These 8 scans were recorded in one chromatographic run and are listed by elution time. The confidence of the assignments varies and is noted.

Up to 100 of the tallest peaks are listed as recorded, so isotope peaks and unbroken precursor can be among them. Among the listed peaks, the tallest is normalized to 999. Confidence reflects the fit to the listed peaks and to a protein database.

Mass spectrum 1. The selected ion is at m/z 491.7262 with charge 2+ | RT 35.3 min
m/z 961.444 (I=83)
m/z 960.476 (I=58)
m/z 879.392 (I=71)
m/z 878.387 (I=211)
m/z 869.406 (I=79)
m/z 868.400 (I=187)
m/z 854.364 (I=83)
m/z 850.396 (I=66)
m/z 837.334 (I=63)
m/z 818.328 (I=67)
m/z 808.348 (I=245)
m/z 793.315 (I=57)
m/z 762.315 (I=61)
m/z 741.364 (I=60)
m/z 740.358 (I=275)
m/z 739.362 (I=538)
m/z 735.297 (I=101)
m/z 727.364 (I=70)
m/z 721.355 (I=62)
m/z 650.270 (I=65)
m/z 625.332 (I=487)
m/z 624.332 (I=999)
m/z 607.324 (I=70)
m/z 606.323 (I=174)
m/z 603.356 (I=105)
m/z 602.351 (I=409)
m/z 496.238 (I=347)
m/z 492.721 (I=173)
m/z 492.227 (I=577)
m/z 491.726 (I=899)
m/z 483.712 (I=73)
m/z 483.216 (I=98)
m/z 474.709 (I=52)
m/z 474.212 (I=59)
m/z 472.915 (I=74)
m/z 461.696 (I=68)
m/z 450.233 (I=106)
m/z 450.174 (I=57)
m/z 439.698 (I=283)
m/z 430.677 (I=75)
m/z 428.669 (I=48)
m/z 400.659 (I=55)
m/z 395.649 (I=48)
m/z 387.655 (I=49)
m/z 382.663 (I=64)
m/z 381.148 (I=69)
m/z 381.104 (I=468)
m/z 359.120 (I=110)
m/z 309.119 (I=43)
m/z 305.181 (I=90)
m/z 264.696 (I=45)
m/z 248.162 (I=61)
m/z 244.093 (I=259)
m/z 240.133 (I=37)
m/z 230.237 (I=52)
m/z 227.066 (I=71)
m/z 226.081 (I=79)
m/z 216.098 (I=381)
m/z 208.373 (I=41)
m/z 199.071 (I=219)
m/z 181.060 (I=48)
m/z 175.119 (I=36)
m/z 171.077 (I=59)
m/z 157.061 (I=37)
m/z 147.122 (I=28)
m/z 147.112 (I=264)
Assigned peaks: 147.112 (y(1)); 216.098 (a(2)); 226.081 (b(2)-H2O); 227.066 (b(2)-NH3); 244.093 (b(2)); 248.162 (y(2)); 305.181 (y(3)); 381.104 (b(3)); 483.216 (prec-NH3(2+)); 491.726 (prec(2+)); 492.227 (prec(2+) 13C); 602.351 (y(6)); 603.356 (y(6) 13C); 721.355 (y(7)-H2O); 735.297 (b(7)); 739.362 (y(7)); 818.328 (b(8)-H2O); 850.396 (y(8)-H2O); 868.400 (y(8)); 869.406 (y(8) 13C)
Top hit: NEDPTVGTK + a sodium ion in place of a proton (+21.982 Da) (site open), very likely, 90%
Species: Bdellovibrio bacteriovorus

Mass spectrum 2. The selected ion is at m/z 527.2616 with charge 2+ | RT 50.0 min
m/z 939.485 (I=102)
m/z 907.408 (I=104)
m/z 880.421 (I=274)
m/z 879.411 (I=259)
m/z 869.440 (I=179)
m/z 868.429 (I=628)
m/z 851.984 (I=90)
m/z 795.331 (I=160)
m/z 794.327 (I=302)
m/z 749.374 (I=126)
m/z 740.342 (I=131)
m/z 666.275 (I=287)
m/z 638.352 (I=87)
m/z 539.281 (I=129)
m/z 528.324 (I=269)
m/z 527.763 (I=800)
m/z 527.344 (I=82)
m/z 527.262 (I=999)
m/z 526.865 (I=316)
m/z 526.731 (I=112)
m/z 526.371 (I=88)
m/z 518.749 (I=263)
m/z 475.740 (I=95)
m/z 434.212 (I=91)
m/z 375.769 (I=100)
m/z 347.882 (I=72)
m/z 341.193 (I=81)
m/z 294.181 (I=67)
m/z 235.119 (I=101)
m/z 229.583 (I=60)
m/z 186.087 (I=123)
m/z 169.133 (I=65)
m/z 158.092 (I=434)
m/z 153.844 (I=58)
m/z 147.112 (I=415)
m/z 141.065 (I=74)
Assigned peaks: 147.112 (y(1)); 158.092 (a(2)); 186.087 (b(2)); 518.749 (prec-NH3(2+)); 527.262 (prec(2+)); 527.763 (prec(2+) 13C); 539.281 (y(4)); 638.352 (y(5)); 666.275 (b(6)); 749.374 (y(6)-H2O); 794.327 (b(7)); 795.331 (b(7) 13C); 868.429 (y(7)); 869.440 (y(7) 13C); 907.408 (b(8)); 939.485 (y(8))
Top hit: NATEVEQLK and a sodium ion in place of a proton (+21.982 Da), position not fixed by the fragments, very likely, 90%
Species: Bdellovibrio bacteriovorus

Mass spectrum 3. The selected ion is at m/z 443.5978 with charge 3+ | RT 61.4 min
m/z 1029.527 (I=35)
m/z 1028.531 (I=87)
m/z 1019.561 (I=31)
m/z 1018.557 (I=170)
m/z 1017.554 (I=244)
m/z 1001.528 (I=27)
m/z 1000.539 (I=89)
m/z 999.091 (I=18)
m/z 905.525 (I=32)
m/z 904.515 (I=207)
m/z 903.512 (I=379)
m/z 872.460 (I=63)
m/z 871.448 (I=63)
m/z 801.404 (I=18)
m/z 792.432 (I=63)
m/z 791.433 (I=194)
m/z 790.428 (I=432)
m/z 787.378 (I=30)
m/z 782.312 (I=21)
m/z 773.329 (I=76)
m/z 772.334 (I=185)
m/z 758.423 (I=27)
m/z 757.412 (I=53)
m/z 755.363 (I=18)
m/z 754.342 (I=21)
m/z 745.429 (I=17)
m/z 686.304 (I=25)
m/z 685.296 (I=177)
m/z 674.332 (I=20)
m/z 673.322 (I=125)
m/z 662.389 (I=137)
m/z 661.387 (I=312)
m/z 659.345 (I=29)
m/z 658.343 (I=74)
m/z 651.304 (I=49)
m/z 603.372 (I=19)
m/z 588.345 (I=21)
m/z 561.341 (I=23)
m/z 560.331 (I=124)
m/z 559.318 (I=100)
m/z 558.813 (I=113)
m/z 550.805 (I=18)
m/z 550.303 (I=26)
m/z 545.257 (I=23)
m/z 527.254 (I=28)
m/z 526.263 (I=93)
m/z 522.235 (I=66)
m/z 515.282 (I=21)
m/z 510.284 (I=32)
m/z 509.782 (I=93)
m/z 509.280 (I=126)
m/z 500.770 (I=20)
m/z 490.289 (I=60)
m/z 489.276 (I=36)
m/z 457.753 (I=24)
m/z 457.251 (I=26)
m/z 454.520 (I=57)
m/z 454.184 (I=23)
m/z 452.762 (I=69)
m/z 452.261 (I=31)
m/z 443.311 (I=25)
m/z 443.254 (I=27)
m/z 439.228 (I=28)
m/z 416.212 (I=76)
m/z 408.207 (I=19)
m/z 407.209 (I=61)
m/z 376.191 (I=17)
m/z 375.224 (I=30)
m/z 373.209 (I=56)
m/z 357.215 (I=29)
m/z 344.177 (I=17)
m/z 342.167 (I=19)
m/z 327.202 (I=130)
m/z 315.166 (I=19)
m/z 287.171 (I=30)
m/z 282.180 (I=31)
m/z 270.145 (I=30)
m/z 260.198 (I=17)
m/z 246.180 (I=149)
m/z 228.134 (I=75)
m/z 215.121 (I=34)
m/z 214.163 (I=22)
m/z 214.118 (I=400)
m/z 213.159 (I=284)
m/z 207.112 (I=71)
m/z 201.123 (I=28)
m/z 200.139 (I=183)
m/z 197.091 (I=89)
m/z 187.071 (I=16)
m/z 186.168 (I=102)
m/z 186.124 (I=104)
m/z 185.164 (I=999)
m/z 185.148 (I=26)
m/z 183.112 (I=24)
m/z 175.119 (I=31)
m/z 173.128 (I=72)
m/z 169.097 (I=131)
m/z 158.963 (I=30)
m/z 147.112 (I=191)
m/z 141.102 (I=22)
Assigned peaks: 147.112 (y(1)); 185.164 (a(2)); 186.124 (internal VN-CO); 186.168 (a(2) 13C); 200.139 (internal NL-CO); 213.159 (b(2)); 214.118 (internal VN); 214.163 (b(2) 13C); 215.121 (internal VN 13C); 228.134 (internal NL); 246.180 (y(2)); 287.171 (internal TK(cam)); 315.166 (internal K(cam)E); 327.202 (internal IVN); 357.215 (y(3)-H2O); 375.224 (y(3)); 416.212 (internal ETK(cam)); 452.261 (y(7)(2+)); 500.770 (y(8)-NH3(2+)); 509.280 (y(8)(2+)); 509.782 (y(8)(2+) 13C); 510.284 (y(8)(2+) 13C2); 515.282 (internal TK(cam)EV); 545.257 (internal ETK(cam)E); 550.303 (y(9)-NH3(2+)); 550.805 (y(9)-NH3(2+) 13C); 558.813 (y(9)(2+)); 559.318 (y(9)(2+) 13C); 661.387 (y(5)); 662.389 (y(5) 13C); 790.428 (y(6)); 791.433 (y(6) 13C); 792.432 (y(6) 13C2); 903.512 (y(7)); 904.515 (y(7) 13C); 905.525 (y(7) 13C2); 1017.554 (y(8)); 1018.557 (y(8) 13C); 1019.561 (y(8) 13C2)
Top hit: VIVNLETK(cam)EVK, likely, 75%

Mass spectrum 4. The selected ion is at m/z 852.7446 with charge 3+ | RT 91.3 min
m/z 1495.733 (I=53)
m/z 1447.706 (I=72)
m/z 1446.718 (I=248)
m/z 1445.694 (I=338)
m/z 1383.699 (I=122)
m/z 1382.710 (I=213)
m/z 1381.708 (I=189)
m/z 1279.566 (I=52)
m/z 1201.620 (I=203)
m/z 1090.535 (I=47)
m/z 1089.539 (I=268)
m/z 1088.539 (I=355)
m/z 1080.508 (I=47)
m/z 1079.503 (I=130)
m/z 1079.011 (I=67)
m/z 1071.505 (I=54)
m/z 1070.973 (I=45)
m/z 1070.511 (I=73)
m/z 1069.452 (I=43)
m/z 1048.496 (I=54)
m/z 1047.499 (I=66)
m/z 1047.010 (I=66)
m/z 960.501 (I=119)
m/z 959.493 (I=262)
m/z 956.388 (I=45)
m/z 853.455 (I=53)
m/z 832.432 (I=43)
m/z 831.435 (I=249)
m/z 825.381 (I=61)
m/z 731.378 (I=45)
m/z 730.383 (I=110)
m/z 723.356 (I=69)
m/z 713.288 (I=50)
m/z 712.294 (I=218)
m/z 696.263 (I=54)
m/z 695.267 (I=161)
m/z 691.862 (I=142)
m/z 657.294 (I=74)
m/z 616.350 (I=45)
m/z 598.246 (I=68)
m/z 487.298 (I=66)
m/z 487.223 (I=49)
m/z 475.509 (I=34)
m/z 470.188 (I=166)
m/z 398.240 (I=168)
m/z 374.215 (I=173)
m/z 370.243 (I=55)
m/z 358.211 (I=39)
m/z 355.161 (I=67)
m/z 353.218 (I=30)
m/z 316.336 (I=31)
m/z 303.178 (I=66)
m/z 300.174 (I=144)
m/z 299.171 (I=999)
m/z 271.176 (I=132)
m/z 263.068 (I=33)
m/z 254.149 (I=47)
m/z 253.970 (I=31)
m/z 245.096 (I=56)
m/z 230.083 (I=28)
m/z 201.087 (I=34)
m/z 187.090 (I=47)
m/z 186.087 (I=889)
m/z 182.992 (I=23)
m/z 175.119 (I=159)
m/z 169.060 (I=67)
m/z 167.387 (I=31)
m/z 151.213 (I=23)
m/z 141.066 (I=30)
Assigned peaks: 169.060 (b(2)-NH3); 175.119 (y(1)); 186.087 (b(2)); 187.090 (b(2) 13C); 245.096 (internal PM(ox)); 271.176 (a(3)); 299.171 (b(3)); 300.174 (b(3) 13C); 303.178 (y(2)); 355.161 (internal PAGE); 370.243 (a(4)); 374.215 (y(3)); 398.240 (b(4)); 470.188 (internal PAGED); 487.223 (internal PM(ox)IE); 487.298 (y(4)); 598.246 (internal PAGEDQ); 616.350 (y(5)); 723.356 (y(12)(2+)); 730.383 (y(6)); 831.435 (y(7)); 832.432 (y(7) 13C); 959.493 (y(8)); 960.501 (y(8) 13C); 1070.511 (y(9)-H2O); 1071.505 (y(9)-H2O 13C); 1079.011 (y(19)(2+)); 1079.503 (y(19)(2+) 13C); 1088.539 (y(9)); 1089.539 (y(9) 13C); 1090.535 (y(9) 13C2); 1201.620 (y(10)); 1381.708 (y(12)-CH4SO); 1382.710 (y(12)-CH4SO 13C); 1445.694 (y(12))
Top hit: ANLVPAGEDQNPM(ox)IEQTNEIAQR isolated at M+2, likely, 75%; alternatively ANLVPAGEDQN(deam)PM(ox)IEQTNEIAQR isolated at M+1, long shot, 15%
Species: Bdellovibrio bacteriovorus

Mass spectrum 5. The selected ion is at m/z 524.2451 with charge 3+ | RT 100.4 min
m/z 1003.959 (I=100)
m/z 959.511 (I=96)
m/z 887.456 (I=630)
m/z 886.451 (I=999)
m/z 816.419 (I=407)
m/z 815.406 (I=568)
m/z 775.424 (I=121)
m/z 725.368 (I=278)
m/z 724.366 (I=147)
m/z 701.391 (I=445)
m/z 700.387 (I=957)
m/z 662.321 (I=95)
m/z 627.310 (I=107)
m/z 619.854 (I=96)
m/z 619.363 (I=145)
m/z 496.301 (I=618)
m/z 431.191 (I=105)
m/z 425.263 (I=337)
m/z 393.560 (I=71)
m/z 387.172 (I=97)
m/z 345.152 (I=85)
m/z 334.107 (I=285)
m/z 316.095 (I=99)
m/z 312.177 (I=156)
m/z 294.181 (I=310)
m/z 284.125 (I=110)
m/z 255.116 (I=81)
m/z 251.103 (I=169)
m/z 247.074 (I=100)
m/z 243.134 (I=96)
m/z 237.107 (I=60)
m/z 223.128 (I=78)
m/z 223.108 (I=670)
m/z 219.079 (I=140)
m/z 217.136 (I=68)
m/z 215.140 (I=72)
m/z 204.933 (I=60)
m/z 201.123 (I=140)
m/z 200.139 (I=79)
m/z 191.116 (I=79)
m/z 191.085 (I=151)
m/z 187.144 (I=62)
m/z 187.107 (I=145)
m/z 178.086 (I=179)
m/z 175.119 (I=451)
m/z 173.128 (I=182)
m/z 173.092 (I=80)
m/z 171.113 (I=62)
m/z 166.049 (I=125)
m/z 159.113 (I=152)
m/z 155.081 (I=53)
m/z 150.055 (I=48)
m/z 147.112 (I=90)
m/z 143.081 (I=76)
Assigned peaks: 159.113 (internal SV-CO); 171.113 (internal VA); 175.119 (y(1)); 187.107 (internal SV); 191.085 (internal SM-CO); 219.079 (internal SM); 223.108 (a(2)); 247.074 (internal MD); 251.103 (b(2)); 312.177 (y(2)); 316.095 (internal SMD-H2O); 334.107 (internal SMD); 425.263 (y(3)); 496.301 (y(4)); 700.387 (y(6)); 701.391 (y(6) 13C); 815.406 (y(7)); 886.451 (y(8)); 887.456 (y(8) 13C)
Top hit: YSMDSVADGFALHR isolated at M+2, near certain, 99%
Theoretical neutral mass: 1567.7089 Da
Explained intensity: 64%

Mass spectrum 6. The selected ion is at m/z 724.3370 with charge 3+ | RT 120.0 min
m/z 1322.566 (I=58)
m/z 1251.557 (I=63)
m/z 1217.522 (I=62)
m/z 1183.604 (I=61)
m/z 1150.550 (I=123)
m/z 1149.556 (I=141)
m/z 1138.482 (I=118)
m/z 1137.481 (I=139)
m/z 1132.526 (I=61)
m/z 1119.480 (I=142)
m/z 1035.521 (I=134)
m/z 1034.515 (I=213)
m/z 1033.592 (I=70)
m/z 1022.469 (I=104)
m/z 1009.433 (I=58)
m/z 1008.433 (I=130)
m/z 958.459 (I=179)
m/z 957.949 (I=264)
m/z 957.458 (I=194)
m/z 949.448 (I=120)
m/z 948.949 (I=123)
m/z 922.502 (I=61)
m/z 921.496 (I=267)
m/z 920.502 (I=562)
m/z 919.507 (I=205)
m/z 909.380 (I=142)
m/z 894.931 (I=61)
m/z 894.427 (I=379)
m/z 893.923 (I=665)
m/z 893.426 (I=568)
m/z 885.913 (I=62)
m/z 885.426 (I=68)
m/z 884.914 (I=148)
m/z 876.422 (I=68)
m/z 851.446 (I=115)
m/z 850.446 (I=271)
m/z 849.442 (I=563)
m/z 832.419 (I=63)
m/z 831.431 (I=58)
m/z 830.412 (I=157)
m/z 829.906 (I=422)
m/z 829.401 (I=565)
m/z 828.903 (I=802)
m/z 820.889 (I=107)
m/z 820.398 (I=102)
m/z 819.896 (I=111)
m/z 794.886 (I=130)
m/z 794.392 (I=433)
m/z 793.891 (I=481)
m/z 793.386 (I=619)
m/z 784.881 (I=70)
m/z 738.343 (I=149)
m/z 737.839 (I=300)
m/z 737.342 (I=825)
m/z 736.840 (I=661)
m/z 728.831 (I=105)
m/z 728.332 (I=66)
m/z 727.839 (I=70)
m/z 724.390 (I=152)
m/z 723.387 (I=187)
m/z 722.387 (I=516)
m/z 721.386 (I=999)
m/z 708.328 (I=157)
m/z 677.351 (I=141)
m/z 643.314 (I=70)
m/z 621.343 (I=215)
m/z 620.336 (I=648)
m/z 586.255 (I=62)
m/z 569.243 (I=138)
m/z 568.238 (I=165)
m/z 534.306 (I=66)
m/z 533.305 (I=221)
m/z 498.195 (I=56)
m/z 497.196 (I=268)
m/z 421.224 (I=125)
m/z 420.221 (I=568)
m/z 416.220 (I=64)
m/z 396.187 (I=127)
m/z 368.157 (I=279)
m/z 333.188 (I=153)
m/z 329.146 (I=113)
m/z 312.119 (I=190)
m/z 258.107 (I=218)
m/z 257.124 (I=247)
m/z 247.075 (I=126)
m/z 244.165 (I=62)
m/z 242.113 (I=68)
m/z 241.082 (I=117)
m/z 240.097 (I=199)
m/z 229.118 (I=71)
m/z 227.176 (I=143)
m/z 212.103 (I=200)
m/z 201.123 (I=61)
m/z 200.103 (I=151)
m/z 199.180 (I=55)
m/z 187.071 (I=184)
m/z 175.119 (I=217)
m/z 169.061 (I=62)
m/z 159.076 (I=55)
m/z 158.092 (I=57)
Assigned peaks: none
Top hit: unidentified

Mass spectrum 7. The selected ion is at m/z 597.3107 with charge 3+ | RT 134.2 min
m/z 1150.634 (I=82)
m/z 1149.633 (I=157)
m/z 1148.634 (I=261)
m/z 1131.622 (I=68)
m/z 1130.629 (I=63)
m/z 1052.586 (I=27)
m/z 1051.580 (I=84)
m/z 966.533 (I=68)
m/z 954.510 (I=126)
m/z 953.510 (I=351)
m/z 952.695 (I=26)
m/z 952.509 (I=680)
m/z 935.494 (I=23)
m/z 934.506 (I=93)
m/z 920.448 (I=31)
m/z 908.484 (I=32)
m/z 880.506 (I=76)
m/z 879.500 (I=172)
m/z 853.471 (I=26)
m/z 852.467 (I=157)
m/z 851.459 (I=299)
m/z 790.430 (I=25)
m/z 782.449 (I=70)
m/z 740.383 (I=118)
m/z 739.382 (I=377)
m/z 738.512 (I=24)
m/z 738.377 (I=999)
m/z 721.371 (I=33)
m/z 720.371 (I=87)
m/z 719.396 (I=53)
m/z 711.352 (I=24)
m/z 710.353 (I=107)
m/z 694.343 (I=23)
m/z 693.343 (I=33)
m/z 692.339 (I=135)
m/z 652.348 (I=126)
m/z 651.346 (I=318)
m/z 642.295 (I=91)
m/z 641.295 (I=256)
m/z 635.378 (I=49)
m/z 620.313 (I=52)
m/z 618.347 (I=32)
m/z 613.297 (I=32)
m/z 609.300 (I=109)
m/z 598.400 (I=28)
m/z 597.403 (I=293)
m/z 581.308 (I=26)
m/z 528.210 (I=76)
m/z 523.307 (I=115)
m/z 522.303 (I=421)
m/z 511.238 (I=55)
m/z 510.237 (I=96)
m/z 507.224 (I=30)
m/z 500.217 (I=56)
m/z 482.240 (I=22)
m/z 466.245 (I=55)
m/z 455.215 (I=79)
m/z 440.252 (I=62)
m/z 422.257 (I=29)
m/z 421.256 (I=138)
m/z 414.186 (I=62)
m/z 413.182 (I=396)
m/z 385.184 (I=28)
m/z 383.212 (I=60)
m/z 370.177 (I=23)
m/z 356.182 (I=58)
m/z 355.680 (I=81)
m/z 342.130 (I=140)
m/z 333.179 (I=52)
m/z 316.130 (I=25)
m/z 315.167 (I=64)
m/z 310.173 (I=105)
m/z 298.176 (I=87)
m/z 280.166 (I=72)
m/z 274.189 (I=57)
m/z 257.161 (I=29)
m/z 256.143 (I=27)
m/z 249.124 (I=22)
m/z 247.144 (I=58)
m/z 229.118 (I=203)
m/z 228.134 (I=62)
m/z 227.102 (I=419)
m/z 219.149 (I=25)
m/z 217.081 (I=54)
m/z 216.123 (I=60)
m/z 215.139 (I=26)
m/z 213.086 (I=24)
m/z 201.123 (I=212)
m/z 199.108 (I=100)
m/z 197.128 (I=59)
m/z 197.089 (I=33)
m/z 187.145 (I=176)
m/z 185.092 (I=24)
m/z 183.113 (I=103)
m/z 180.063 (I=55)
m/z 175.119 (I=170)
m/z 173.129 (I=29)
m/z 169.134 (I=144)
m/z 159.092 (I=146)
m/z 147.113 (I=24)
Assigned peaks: 159.092 (immonium W); 169.134 (internal PV-CO); 175.119 (y(1)); 185.092 (internal DP-CO); 187.145 (internal TL-CO); 197.128 (internal PV); 199.108 (internal PE-CO); 201.123 (a(2)); 213.086 (internal DP); 215.139 (internal TL); 217.081 (internal SE); 219.149 (internal FV-CO); 227.102 (internal PE); 229.118 (b(2)); 247.144 (internal FV); 249.124 (internal TF); 257.161 (y(2)-NH3); 274.189 (y(2)); 298.176 (a(3)); 316.130 (internal EW); 342.130 (internal DPE); 413.182 (internal PEW); 414.186 (internal PEW 13C); 421.256 (y(3)); 422.257 (y(3) 13C); 455.215 (b(4)); 510.237 (internal PEWP); 511.238 (internal PEWP 13C); 522.303 (y(4)); 523.307 (y(4) 13C); 528.210 (internal DPEW); 609.300 (internal PEWPV); 613.297 (a(5)); 641.295 (b(5)); 642.295 (b(5) 13C); 651.346 (y(5)); 652.348 (y(5) 13C); 710.353 (internal PEWPVT); 711.352 (internal PEWPVT 13C); 720.371 (y(6)-H2O); 721.371 (y(6)-H2O 13C); 738.377 (y(6)); 739.382 (y(6) 13C); 740.383 (y(6) 13C2); 851.459 (y(7)); 852.467 (y(7) 13C); 853.471 (y(7) 13C2); 920.448 (b(8)-H2O); 934.506 (y(8)-H2O); 935.494 (y(8)-NH3); 952.509 (y(8)); 953.510 (y(8) 13C); 954.510 (y(8) 13C2); 1051.580 (y(9)); 1052.586 (y(9) 13C); 1130.629 (y(10)-H2O); 1148.634 (y(10)); 1149.633 (y(10) 13C); 1150.634 (y(10) 13C2)
Top hit: IDPEWPVTLSETFVR isolated at M+1, near certain, 99%
Theoretical neutral mass: 1787.9094 Da
Explained intensity: 78%

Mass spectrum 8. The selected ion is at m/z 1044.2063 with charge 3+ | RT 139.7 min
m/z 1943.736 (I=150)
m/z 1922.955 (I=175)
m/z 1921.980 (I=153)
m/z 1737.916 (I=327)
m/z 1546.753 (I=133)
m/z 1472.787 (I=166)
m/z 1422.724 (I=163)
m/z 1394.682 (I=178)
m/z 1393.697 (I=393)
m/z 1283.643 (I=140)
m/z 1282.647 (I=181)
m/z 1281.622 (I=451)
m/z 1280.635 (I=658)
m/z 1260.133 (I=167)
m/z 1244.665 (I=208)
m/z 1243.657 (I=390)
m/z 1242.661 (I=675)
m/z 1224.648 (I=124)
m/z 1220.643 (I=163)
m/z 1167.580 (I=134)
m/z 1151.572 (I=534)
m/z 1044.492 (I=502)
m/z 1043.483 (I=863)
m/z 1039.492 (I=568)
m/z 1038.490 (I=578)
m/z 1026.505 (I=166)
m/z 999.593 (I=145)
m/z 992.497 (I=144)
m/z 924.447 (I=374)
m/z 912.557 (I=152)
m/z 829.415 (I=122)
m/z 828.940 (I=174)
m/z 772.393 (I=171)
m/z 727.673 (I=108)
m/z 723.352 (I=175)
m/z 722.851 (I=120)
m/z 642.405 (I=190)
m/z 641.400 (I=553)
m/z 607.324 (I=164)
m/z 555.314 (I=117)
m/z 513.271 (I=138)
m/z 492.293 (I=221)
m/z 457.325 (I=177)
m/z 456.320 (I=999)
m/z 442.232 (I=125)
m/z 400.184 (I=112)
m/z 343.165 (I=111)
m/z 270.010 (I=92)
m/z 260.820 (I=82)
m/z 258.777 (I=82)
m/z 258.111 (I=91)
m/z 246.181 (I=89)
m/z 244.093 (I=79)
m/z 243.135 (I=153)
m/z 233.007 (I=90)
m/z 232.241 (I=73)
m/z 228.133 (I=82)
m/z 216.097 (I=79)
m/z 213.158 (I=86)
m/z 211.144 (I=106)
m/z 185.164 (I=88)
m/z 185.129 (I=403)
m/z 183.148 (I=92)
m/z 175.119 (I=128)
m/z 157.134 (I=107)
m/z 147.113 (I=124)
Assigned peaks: 147.113 (y(1)); 228.133 (internal AVG); 243.135 (b(2)); 244.093 (internal GGE); 246.181 (y(2)); 258.111 (internal GAE); 343.165 (internal VGGE); 442.232 (b(4)); 456.320 (y(4)); 457.325 (y(4) 13C); 555.314 (b(5)); 641.400 (y(6)); 642.405 (y(6) 13C); 912.557 (y(9)); 999.593 (y(10)); 1224.648 (y(13)-H2O); 1242.661 (y(13)); 1243.657 (y(13) 13C); 1244.665 (y(13) 13C2); 1472.787 (y(15))
Top hit: LEQALGAEFEIN(deam)EVLMVGGESTAVGQPLVK isolated at M+1, toss-up, 60%; alternatively LEQALGAEFEINEVLMVGGESTAVGQPLVK isolated at M+2, long shot, 25%
Species: Bdellovibrio bacteriovorus

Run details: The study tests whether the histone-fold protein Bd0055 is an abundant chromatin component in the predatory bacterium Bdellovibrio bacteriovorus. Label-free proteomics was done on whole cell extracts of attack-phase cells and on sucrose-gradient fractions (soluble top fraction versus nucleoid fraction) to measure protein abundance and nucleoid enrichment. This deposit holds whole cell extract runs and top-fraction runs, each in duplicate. Conditions of this sample: organism: Bdellovibrio bacteriovorus; material: cells; extract: whole cell extract; method: Q Exactive, HCD, 120 min gradient. Digested with trypsin. Fragmentation type: HCD.